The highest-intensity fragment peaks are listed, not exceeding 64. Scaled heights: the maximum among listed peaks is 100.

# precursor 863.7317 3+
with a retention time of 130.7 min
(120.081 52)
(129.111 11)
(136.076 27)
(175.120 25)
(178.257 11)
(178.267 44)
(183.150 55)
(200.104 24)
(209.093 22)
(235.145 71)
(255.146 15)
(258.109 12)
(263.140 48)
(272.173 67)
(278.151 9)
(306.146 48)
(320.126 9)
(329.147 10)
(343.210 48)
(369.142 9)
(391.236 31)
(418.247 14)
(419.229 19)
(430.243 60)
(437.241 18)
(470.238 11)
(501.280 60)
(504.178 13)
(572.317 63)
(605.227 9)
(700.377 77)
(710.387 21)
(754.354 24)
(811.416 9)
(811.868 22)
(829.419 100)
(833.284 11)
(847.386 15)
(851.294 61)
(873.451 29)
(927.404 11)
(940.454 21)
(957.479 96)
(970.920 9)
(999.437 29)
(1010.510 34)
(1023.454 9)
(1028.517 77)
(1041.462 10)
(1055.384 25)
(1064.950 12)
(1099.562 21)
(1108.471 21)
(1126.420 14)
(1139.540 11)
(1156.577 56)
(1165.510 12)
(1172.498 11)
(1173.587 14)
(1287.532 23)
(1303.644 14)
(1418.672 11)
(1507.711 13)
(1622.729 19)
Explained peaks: Imm-F 120.081; y1 175.120; int(AQ) 200.104; b2-NH3 209.093; y2-NH3 255.146; int(QE) 258.109; y2 272.173; y6-NH3(2+) 278.151; b3-NH3 306.146; int(DFG) 320.126; int(AQE) 329.147; y3 343.210; b4-H2O 418.247; b4-NH3 419.229; y4 430.243; y9-H2O(2+) 470.238; y5 501.280; int(PSGM[+15.9949]D) 504.178; y6 572.317; int(PSGM[+15.9949]DT) 605.227; y7 700.377; y8-H2O 811.416; y8 829.419; y9-NH3 940.454; y9 957.479; y10-H2O 1010.510; b10-NH3 1023.454; y10 1028.517; y11 1099.562; y12-NH3 1139.540; y12 1156.577; y13 1303.644; y14 1418.672
Putative IDs:
- QPPLPSGM[+15.9949]DTMDFGAAQEQAASAPR, 80%
- QPPLPSGMDTM[+15.9949]DFGAAQEQAASAPR, 15%
Measured neutral mass: 2588.173 Da

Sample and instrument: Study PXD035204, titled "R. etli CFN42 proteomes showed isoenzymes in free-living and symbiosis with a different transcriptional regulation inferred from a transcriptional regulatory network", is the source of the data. The biological material was derived from Rhizobium etli CFN 42. Sample conditions: strain: CFN42; material: bacteroids from root nodules; setting: symbiosis with Phaseolus vulgaris; time: 18 days post-inoculation. Enzymatic digestion was performed using trypsin. Measured on LTQ (HCD).